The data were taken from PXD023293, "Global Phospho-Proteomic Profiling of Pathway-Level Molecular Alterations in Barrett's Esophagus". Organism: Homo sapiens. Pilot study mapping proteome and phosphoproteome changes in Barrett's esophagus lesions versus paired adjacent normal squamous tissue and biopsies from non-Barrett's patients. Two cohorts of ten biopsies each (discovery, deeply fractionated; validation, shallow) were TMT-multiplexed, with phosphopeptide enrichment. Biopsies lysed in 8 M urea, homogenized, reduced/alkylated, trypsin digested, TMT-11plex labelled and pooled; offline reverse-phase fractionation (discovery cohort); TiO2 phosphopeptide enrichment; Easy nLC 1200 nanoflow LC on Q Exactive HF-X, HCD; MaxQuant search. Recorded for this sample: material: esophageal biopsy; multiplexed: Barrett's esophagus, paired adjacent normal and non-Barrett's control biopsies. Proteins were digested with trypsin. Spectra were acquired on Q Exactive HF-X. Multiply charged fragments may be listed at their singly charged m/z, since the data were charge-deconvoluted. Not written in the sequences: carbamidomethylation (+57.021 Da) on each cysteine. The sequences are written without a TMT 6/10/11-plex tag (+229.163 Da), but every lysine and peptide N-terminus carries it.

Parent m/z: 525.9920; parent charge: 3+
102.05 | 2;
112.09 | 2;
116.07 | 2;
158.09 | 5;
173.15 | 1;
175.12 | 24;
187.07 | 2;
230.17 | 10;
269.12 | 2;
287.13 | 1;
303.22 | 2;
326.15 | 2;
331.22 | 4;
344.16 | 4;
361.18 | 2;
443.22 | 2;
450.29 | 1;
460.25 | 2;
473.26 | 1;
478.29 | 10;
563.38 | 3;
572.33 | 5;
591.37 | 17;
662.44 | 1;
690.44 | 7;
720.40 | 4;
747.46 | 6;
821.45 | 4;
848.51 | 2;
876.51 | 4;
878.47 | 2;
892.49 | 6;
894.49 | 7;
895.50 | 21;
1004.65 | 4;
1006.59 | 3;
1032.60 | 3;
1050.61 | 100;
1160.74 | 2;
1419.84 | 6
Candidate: ADGVPVYLKR
Confidence: high
Mods: only the fixed ones; Molecular formula: C67[13C]8H124N16[15N]2O18; Intensity explained: 18%; Bonds covered: 4 of 9; Protein's organism: Homo sapiens; Observed mass: 1574.954 Da; Order not shown by the fragments: A1-D2, P5-K9
Annotated peaks:
mz,ion
175.12,y1+
1004.65,y6+
1160.74,y8+
473.26,b3+
572.33,b4+
158.09,y1-NH3+
112.09,imm. R-NH3
230.17,tag ion